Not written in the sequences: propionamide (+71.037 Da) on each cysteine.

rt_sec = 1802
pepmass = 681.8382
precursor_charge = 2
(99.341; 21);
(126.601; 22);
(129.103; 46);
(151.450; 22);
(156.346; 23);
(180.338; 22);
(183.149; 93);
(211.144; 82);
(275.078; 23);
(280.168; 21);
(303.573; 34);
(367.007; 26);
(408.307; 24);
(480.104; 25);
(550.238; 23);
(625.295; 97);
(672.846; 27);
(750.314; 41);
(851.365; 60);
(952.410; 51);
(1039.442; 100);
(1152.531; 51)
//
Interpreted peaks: y6 (750.314); y7 (851.365); y8 (952.410); y9 (1039.442); y10 (1152.531); y11^2 (625.295); b2 (211.144); a2 (183.149)
Call: LPLSTTSNEACR, probability 99%
Modified residues: only the fixed ones
Elemental formula: C55H95N17O21S
Theoretical neutral mass: 1361.6609 Da
Precursor error: +0.7 ppm
Backbone bonds with an ion: 6 of 11
Precursor neutral mass: 1361.662 Da

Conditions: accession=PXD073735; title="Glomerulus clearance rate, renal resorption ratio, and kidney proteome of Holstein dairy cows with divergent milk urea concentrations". The sample comes from Bos taurus. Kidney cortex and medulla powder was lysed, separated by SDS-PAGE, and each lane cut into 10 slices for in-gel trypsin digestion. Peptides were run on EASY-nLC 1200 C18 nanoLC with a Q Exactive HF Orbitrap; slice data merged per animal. Experimental condition: strain: German Holstein; material: kidney cortex and medulla; medium: total mixed ration, 15% crude protein. Protease for the digest: trypsin. Instrument: Q Exactive HF.